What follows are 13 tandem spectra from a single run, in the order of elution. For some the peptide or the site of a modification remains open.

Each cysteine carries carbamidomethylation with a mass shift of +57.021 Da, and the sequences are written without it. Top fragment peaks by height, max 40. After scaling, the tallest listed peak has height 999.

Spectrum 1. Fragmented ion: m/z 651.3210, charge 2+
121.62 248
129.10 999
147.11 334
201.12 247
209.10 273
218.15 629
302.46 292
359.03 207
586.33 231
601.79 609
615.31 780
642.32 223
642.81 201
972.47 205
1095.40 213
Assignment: VTENDKPNADAK
Estimated probability: 0.99
Close rivals: none found
Chemical formula: C53H88N16O22
Protein's organism: Nasonia vitripennis
What each peak is:
129.10,y1-H2O
615.31,y6
218.15,y2
601.79,y11(2+)
147.11,y1
201.12,b2
972.47,y9
642.81,parent-NH3(2+)

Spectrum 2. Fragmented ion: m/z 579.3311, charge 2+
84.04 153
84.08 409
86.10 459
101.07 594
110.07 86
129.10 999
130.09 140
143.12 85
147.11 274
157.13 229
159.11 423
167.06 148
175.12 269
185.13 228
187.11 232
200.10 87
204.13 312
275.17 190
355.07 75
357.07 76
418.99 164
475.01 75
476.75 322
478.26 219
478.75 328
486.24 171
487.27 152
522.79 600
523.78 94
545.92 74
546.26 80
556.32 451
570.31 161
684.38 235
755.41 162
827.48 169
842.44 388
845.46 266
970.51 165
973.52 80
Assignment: IAQEKEALAGK
Estimated probability: 0.99
Close rivals: none found
Chemical formula: C50H88N14O17
Protein's organism: Nasonia vitripennis
What each peak is:
129.10,y1-H2O
522.79,y10(2+)
101.07,imm Q
86.10,imm L/I
84.08,imm K-NH3
478.75,y9-NH3(2+)
204.13,y2
147.11,y1
845.46,y8
187.11,y2-NH3
157.13,a2
185.13,b2
478.26,y9-H2O(2+)
275.17,y3
570.31,b5
84.04,imm E-H2O
487.27,y9(2+)
130.09,y1-NH3
973.52,y9
Likely co-fragmented peptide: SVQSAQGPVQR, 2+, precursor 578.81. Ions: y1 175.12, y5 556.32, y6 684.38, y8 842.44, y9 970.51

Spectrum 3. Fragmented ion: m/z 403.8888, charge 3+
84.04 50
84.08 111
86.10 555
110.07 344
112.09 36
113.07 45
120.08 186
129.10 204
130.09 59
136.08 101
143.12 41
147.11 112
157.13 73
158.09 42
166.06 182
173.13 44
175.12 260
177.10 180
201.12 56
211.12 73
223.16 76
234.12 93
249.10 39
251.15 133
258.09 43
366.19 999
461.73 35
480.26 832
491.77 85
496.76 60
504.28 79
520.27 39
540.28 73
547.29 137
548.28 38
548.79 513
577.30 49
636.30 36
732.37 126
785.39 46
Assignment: IHARPMSIER
Estimated probability: 0.99
Close rivals: none found
Chemical formula: C51H88N18O14S
Protein's organism: Nasonia vitripennis
What each peak is:
366.19,y9(3+)
480.26,y8(2+)
86.10,imm L/I
548.79,y9(2+)
110.07,imm H
175.12,y1
251.15,b2
732.37,y6
504.28,y4
223.16,a2
540.28,y9-NH3(2+)
201.12,int. SI
84.04,imm E-H2O
173.13,int. SI-CO
158.09,y1-NH3
112.09,imm R-NH3

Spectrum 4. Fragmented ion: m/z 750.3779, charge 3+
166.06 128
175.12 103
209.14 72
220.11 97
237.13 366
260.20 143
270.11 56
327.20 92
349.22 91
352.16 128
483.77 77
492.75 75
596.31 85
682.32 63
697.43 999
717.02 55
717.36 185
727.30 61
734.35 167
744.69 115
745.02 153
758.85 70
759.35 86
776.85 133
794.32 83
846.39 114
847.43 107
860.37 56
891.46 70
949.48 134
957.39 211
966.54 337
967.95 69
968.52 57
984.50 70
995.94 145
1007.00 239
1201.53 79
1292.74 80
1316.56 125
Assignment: VHDGPCQYPTKPGDPPISKR
Estimated probability: 0.90
Close rivals: none found
Chemical formula: C98H153N29O30S
What each peak is:
697.43,y6
237.13,b2
966.54,y9
1007.00,y18(2+)
957.39,b8
717.36,y19(3+)
949.48,y17(2+)
776.85,b14(2+)
352.16,b3
744.69,parent-NH3(3+)
175.12,y1
327.20,int. PTK
349.22,y6(2+)
596.31,int. PTKPGD
794.32,b7
1292.74,y12
483.77,y9(2+)
209.14,a2
270.11,int. DGP

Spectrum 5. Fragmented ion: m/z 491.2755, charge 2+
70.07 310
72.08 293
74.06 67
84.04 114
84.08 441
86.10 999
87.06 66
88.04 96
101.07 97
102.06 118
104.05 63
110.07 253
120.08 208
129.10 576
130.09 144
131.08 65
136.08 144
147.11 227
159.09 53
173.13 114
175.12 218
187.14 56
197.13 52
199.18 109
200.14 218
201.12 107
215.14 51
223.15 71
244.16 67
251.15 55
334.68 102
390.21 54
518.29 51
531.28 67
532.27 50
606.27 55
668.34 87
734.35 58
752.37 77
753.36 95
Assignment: SLIHELNR
Estimated probability: 0.98
Close rivals: none found
Chemical formula: C42H72N14O13
What each peak is:
86.10,imm L/I
110.07,imm H
175.12,y1
102.06,imm E
84.04,imm E-H2O
173.13,a2
201.12,b2
334.68,y5(2+)
668.34,y5
531.28,y4
87.06,imm N

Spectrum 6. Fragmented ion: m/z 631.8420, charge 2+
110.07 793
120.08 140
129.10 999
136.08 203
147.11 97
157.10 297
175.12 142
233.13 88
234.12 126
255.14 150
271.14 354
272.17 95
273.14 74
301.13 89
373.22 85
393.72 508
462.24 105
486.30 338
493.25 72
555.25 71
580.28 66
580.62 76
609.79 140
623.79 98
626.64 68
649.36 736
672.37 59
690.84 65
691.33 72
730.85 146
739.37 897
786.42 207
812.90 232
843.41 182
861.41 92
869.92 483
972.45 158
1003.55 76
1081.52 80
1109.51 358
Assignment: KLQNEIDQFK
Estimated probability: 0.60
Close rivals: none found
What each peak is:
129.10,y1-H2O
120.08,imm F
147.11,y1

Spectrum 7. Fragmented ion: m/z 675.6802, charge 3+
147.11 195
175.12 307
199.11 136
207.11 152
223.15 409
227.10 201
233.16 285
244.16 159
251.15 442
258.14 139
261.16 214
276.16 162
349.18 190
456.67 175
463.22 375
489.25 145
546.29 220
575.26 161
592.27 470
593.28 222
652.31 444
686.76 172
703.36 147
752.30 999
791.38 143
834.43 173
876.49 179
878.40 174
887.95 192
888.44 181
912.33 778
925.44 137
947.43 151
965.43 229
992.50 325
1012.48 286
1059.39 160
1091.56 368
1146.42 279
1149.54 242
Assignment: HLAATSPVVHSYAACAIEK
Estimated probability: 0.90
Close rivals: none found
Chemical formula: C89H141N25O27S
Protein's organism: Nasonia vitripennis
What each peak is:
251.15,b2
223.15,a2
463.22,y8(2+)
1012.48,y9
1149.54,y10
147.11,y1
876.49,b9
276.16,y2
703.36,b14(2+)
258.14,y2-H2O
925.44,y8

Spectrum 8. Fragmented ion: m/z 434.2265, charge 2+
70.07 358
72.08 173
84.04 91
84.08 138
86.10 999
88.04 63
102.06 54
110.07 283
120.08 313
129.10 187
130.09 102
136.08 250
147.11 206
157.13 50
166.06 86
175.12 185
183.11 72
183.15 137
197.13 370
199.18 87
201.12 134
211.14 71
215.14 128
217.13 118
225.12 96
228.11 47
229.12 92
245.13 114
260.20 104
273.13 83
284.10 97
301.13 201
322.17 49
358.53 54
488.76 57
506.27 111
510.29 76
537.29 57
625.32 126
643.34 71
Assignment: ELDSYLK
Estimated probability: 0.90
Close rivals: ELYSDLK, probability 0.05
Different peptides fit this precursor.
Chemical formula: C39H62N8O14
What each peak is under the best match:
86.10,imm L/I
136.08,imm Y
147.11,y1
129.10,y1-H2O
84.08,imm K-NH3
215.14,a2
625.32,y5
260.20,y2
130.09,y1-NH3
225.12,b2-H2O
84.04,imm E-H2O
510.29,y4
88.04,imm D
102.06,a1

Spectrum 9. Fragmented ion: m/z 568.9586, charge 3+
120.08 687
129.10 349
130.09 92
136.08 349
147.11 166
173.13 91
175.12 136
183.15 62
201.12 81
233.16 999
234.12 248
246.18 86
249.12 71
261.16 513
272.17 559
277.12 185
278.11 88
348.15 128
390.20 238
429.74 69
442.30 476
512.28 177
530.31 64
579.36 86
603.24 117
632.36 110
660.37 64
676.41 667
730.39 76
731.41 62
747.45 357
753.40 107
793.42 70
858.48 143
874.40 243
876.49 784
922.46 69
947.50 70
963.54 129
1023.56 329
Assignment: NPTNTAALEDFDRIK
Estimated probability: 0.60
Close rivals: none found
What each peak is:
120.08,imm F
129.10,y1-H2O
147.11,y1
130.09,y1-NH3
793.42,y6
922.46,y7
660.37,y5-H2O

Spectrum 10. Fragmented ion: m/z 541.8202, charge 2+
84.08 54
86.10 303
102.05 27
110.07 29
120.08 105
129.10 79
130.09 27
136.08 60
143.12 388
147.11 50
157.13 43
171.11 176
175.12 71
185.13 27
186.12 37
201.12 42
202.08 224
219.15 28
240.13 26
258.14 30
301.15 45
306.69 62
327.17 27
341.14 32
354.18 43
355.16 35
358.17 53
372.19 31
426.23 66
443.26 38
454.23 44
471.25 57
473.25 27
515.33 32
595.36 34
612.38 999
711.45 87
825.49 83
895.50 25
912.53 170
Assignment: GISNVPINLR
Estimated probability: 0.99
Close rivals: none found
Chemical formula: C47H83N15O14
What each peak is:
612.38,y5
143.12,a2
86.10,imm L/I
202.08,int. SN
171.11,b2
912.53,y8
711.45,y6
825.49,y7
175.12,y1
306.69,y5(2+)
471.25,b5
301.15,int. SNV
454.23,b5-NH3
354.18,b4-H2O
201.12,int. IS
443.26,a5
355.16,b4-NH3
595.36,y5-NH3
515.33,y4
372.19,b4
258.14,b3
240.13,b3-H2O
895.50,y8-NH3

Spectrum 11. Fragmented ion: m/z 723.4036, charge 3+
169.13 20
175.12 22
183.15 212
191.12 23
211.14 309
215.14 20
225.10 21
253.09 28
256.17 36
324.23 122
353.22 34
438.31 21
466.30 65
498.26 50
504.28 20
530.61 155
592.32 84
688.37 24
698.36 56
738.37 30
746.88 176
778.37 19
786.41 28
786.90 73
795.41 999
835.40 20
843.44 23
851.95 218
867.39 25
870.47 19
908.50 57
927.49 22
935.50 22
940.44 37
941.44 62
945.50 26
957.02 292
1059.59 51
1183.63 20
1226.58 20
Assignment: AAIPILPPPDNIQNQSARPR
Estimated probability: 0.90
Close rivals: none found
Chemical formula: C95H158N30O28
What each peak is:
795.41,y14(2+)
211.14,int. IP
957.02,y17(2+)
851.95,y15(2+)
183.15,int. IP-CO
746.88,y13(2+)
324.23,int. IPI
592.32,y10(2+)
786.90,y14-NH3(2+)
466.30,b5
908.50,y16(2+)
698.36,y12(2+)
256.17,b3
353.22,b4
738.37,y13-NH3(2+)
786.41,y14-H2O(2+)
843.44,y15-NH3(2+)
175.12,y1
438.31,a5
1183.63,y10

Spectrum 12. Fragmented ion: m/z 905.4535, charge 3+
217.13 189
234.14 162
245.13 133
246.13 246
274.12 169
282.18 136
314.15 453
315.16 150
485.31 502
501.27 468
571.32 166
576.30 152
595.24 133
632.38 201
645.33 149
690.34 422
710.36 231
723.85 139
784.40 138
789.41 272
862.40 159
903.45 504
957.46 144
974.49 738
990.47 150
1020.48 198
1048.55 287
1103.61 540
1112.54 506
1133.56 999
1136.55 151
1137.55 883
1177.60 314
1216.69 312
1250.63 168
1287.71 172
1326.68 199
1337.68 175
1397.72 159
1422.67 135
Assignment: SAPLIDGHNDLPFSLYANVNNDLSK
Estimated probability: 0.90
Close rivals: none found
Chemical formula: C120H184N32O40
Protein's organism: Nasonia vitripennis
What each peak is:
1133.56,b11
1137.55,y10
974.49,y9
903.45,y8
690.34,y6
789.41,y7
1020.48,b10
217.13,int. PF-CO
1337.68,y12
1250.63,y11
234.14,y2
576.30,y5
957.46,y9-NH3
723.85,b14-H2O(2+)
282.18,int. APL
245.13,int. PF

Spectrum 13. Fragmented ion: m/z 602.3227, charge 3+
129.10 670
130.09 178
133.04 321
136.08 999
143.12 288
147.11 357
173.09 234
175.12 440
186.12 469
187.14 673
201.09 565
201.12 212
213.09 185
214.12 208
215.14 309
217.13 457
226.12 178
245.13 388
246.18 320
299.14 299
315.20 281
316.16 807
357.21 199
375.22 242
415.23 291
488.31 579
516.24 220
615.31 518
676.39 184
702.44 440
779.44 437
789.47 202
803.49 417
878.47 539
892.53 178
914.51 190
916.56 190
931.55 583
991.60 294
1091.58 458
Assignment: EAVPFAVCGATTLLEVK
Estimated probability: 0.99
Close rivals: none found
Chemical formula: C81H133N19O25S
Protein's organism: Nasonia vitripennis
What each peak is:
316.16,int. PFA
129.10,y1-H2O
931.55,y9
488.31,y4
201.09,b2
615.31,b6
1091.58,y10
702.44,y6
803.49,y7
147.11,y1
133.04,imm C(cam)
246.18,y2
415.23,int. AVPF
375.22,y3
173.09,a2
357.21,y3-H2O
914.51,y9-NH3
130.09,y1-NH3

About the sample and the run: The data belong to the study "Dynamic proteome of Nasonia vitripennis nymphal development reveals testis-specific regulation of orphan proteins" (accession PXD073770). Organism of origin: Nasonia vitripennis. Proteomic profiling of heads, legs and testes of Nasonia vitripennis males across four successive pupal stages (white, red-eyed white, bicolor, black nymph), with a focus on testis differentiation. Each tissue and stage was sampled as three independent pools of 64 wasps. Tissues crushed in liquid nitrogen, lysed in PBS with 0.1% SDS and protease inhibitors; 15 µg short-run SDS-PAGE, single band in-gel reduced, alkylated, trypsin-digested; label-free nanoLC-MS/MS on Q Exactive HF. Enzymatic digestion was performed using trypsin. Acquired on Q Exactive HF.